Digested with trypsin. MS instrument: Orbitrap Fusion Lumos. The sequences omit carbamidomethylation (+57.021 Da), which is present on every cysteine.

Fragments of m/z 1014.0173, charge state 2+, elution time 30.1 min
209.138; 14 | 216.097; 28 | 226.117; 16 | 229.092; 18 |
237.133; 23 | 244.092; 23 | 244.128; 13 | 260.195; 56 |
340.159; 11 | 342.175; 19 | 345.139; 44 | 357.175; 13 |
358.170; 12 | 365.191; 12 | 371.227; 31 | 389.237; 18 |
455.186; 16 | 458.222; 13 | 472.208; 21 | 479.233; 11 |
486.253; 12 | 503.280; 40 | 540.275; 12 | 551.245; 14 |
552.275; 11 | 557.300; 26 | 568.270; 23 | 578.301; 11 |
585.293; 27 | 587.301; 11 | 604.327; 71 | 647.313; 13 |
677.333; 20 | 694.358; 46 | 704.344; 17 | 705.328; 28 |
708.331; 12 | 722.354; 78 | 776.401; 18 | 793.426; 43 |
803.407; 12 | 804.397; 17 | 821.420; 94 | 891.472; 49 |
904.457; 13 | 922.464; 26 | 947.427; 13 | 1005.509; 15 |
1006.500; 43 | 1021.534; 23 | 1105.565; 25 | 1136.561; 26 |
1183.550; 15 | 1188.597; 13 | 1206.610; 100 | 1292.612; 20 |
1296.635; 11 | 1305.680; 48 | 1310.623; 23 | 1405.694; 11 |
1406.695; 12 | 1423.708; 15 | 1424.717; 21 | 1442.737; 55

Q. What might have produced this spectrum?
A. DKNNLHVTVDSSITNELK - firm, 99%

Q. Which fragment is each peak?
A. 209.138 [internal-HV-CO], 216.097 [internal-TN], 226.117 [b2-H2O], 229.092 [internal-NN], 237.133 [internal-HV], 244.092 [internal-NE], 244.128 [b2], 260.195 [y2], 340.159 [b3-H2O], 342.175 [internal-NNL], 345.139 [internal-TNE], 357.175 [internal-NEL], 358.170 [b3], 365.191 [internal-NLH], 371.227 [y3-H2O], 389.237 [y3], 455.186 [b4-NH3], 458.222 [internal-ITNE], 472.208 [b4], 479.233 [internal-NNLH], 486.253 [y4-NH3], 503.280 [y4], 557.300 [a5], 568.270 [b5-NH3], 585.293 [b5], 587.301 [y5-NH3], 604.327 [y5], 694.358 [a6], 704.344 [b6-H2O], 705.328 [b6-NH3], 722.354 [b6], 793.426 [a7], 803.407 [b7-H2O], 804.397 [b7-NH3], 821.420 [b7], 891.472 [y8], 904.457 [b8-H2O], 922.464 [b8], 1005.509 [parent-NH3^2], 1006.500 [y9], 1021.534 [b9], 1105.565 [y10], 1136.561 [b10], 1188.597 [y11-H2O], 1206.610 [y11], 1292.612 [b12-H2O], 1305.680 [y12], 1310.623 [b12], 1405.694 [b13-H2O], 1406.695 [b13-H2O M+1], 1423.708 [b13], 1424.717 [y13-H2O], 1442.737 [y13]

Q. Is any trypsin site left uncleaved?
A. 1 missed, following K2.

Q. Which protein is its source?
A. Riboflavin synthase (Fjoh_0650, A5FM93), residues 18 to 35.